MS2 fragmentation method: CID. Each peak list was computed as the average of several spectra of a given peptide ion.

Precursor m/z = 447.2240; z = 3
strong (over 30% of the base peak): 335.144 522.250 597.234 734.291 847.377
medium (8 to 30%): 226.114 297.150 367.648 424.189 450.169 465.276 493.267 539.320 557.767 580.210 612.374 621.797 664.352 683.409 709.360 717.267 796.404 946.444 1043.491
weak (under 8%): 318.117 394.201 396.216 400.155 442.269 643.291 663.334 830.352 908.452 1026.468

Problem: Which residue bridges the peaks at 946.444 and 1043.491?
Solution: The two peaks differ by 97.047; this matches proline (P), residue mass 97.053.

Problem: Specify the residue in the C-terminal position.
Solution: R, that is, arginine.

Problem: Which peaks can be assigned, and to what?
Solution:
734.291,y5
597.234,y4
847.377,y6
335.144,y2
522.250,y8²⁺
1043.491,y8
297.150,b4
946.444,y7
450.169,y3
226.114,b3
709.360,PVLHFD internal
621.797,y11²⁺
717.267,y5-NH3
557.767,y9²⁺
367.648,y5²⁺
493.267,b6
424.189,y6²⁺
465.276,a6
580.210,y4-NH3
394.201,b5
400.155,HFD internal
318.117,y2-NH3
830.352,y6-NH3
1026.468,y8-NH3

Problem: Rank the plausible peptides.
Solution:
- PGAAPVLHFDC(cam)R - 99%